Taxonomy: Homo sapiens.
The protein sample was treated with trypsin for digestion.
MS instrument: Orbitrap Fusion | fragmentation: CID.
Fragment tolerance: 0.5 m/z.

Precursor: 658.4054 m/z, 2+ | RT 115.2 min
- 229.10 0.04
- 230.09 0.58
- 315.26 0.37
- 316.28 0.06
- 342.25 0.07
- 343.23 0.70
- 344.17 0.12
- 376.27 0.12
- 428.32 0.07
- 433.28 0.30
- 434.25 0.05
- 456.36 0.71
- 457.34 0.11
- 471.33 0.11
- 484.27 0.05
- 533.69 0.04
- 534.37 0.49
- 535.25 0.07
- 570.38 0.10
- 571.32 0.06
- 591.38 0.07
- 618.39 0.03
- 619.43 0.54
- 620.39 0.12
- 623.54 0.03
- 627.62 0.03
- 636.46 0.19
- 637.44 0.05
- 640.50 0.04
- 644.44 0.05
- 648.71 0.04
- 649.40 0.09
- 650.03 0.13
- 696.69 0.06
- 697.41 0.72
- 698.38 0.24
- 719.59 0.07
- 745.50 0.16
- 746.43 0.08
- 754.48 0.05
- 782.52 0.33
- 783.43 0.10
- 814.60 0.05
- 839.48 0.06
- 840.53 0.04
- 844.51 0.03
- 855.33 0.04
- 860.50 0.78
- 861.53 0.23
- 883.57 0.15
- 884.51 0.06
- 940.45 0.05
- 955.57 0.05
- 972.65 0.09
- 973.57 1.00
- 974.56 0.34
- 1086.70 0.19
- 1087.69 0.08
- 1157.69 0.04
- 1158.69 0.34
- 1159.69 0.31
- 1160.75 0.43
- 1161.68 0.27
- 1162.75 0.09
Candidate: [+229.1629]-LIYYASK[+229.1629] (95%)
Mods: a TMT 6/10/11-plex tag on the N-terminus and a TMT 6/10/11-plex tag on K7
Molecular formula: C58[13C]8H104N10[15N]2O15
Monoisotopic mass: 1314.7953 Da
Precursor error: +0.7 ppm
Matched intensity: 60%
Bonds covered: 5 of 6
Protein's organism: Homo sapiens
Explained peaks: y1 = 376.27; y3 = 534.37; y4 = 697.41; y5 = 860.50; y6 = 973.57; b1 = 343.23; b2 = 456.36; b3 = 619.43; b4 = 782.52; b6 = 940.45; y6-H2O = 955.57; a1 = 315.26; a2 = 428.32; a3 = 591.38; a4 = 754.48; prec-H2O(2+) = 649.40; b2+i = 457.34; y3+i = 535.25; b3+i = 620.39; y4+i = 698.38; b4+i = 783.43; y5+i = 861.53; y6+i = 974.56